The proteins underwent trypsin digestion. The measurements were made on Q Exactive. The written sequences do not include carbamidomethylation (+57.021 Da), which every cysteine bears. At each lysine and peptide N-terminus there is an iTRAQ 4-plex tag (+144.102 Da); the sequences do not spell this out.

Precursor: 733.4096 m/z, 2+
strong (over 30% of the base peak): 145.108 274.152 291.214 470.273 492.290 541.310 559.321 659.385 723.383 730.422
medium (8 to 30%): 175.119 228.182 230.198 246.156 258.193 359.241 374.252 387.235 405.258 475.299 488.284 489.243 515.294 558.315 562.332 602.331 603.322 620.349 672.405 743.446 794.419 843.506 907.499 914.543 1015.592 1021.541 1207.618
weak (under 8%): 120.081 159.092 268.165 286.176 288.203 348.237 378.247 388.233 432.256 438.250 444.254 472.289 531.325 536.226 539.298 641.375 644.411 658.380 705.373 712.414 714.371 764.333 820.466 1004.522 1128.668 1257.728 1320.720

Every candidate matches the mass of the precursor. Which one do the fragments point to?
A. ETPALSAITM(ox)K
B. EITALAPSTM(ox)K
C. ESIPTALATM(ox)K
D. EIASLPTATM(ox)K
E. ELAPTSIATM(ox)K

EITALAPSTM(ox)K, labeled B. The b and y ions that match come to 4 for A, 12 for B, 4 for C, 6 for D and 5 for E.

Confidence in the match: very strong, 99%
Assigned peaks: 659.385 = y5-CH4SO; 274.152 = b1; 559.321 = b4; 145.108 = tag ion; 291.214 = y1; 730.422 = y6-CH4SO; 470.273 = b3-H2O; 723.383 = y5; 541.310 = b4-H2O; 246.156 = a1; 374.252 = y2-CH4SO; 488.284 = b3; 387.235 = b2; 672.405 = b5; 475.299 = y3-CH4SO; 843.506 = y7-CH4SO; 907.499 = y7; 794.419 = y6; 1015.592 = y9-CH4SO; 562.332 = y4-CH4SO; 743.446 = b6; 914.543 = y8-CH4SO; 359.241 = a2; 531.325 = a4; 539.298 = y3; 286.176 = int ITA; 438.250 = y2; 1128.668 = y10-CH4SO; 644.411 = a5; 705.373 = y5-H2O; 268.165 = int ITA-H2O